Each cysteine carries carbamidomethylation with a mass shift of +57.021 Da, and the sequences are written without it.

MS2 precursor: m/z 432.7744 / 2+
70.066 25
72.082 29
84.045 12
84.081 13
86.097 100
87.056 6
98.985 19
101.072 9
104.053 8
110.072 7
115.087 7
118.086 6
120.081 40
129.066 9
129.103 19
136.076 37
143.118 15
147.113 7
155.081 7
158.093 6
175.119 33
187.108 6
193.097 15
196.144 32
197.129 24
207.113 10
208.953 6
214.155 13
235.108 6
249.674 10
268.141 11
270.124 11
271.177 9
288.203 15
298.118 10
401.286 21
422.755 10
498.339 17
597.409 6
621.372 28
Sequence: [-17.0265]-QRVPLLR 0.99
Elemental formula: C39H69N13O9; Intensity explained: 49%; Cleavages seen: 5 of 6; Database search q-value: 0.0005; Protein's organism: Dicentrarchus labrax
Fragment ions: L/I immonium at 86.097, y(1) at 175.119, V immonium at 72.082, P immonium at 70.066, internal VP at 197.129, y(3) at 401.286, y(4) at 498.339, y(2) at 288.203, a(1) at 84.045, b(2) at 268.141, y(4)^2 at 249.674, y(2)-NH3 at 271.177, Q immonium at 101.072, y(1)-NH3 at 158.093, y(5) at 597.409

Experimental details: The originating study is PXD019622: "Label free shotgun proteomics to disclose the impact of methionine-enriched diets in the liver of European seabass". Organism of origin: Dicentrarchus labrax. The sample: material: liver; time: 85 days of feeding. Enzyme: trypsin. Instrument of acquisition: Q Exactive.